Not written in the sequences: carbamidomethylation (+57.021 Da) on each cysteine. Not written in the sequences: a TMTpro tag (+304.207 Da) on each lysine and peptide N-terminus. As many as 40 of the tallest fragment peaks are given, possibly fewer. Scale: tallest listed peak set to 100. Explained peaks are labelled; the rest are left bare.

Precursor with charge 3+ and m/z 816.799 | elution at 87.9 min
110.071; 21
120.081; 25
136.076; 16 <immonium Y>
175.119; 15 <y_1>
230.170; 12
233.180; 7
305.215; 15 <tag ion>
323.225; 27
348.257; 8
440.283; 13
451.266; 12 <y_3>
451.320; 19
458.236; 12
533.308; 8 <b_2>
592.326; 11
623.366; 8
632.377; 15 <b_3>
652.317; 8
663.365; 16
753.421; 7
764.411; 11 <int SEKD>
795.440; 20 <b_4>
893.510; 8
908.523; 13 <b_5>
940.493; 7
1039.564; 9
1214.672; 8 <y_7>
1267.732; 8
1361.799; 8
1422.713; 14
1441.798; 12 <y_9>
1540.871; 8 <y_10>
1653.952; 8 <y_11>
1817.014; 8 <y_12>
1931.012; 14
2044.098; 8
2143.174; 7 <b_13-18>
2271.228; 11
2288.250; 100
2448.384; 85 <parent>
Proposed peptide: PMVYLVNLSEKDYIR
Confidence: 99%
Mods: only the fixed ones
Chemical formula: C100[13C]14H184N22[15N]4O30S
Matched intensity: 41%
Bond coverage: 8 of 14
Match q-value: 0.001
Organism: Rattus norvegicus
Observed mass: 2447.375 Da
Residues the ladder does not order: P1-M2, N7-L8, S9-D12, Y13-I14

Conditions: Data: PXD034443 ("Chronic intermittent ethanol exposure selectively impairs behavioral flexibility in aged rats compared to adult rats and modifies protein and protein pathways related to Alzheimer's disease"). Sample origin: Rattus norvegicus. The sample: material: hippocampus; time: aged (70 weeks old at start); tmt mix: ethanol gavage and water gavage rats; fraction: 20. Protein digestion was performed with trypsin. The experiment used Q Exactive HF as its mass spectrometer.